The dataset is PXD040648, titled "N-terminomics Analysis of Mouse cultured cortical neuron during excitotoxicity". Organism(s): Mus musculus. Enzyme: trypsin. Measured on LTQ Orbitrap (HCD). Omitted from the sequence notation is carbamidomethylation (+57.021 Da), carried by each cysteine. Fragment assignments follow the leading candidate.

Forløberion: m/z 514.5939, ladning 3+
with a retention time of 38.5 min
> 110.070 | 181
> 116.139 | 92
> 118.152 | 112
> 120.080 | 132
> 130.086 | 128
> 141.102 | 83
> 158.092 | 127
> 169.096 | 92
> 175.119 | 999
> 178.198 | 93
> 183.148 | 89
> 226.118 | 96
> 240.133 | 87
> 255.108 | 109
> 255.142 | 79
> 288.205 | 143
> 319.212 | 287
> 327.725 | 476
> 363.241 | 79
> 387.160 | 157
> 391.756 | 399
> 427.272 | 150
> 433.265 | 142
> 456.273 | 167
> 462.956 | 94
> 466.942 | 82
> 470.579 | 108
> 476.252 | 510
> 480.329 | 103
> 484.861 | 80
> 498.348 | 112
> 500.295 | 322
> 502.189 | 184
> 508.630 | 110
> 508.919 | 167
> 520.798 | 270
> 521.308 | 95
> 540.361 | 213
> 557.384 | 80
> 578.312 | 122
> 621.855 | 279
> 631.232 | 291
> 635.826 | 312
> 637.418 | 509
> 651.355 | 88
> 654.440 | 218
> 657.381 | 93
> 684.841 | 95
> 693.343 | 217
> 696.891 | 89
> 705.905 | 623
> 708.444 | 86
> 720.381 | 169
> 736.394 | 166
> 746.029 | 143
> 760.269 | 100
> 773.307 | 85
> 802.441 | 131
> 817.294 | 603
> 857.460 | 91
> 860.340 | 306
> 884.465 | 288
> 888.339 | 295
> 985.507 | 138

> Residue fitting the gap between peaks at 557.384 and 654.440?
The difference is 97.056, which corresponds to proline (P), residue mass 97.053.

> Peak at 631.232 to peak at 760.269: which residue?
gap=129.037; residue=glutamate (E); residue mass=129.043

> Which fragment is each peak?
mz,ion
141.102,AP-CO internal
158.092,y1-NH3
169.096,AP internal
175.119,y1
226.118,GAP internal
255.108,b2-NH3
319.212,y5-NH3 2+
327.725,y5 2+
363.241,y6 2+
387.160,b3
391.756,y7 2+
427.272,y3-NH3
456.273,y8 2+
476.252,y12 3+
480.329,PLLR internal
502.189,b4
508.919,p-NH3 3+
520.798,y9 2+
540.361,y4-NH3
557.384,y4
578.312,y10 2+
631.232,b5
635.826,y11 2+
637.418,y5-NH3
654.440,y5
708.444,y6-NH3
760.269,b6
817.294,b7
860.340,a8
888.339,b8

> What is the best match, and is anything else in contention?
DRDDEEGAPLLRR
Assignment confidence: very strong
Also possible: none close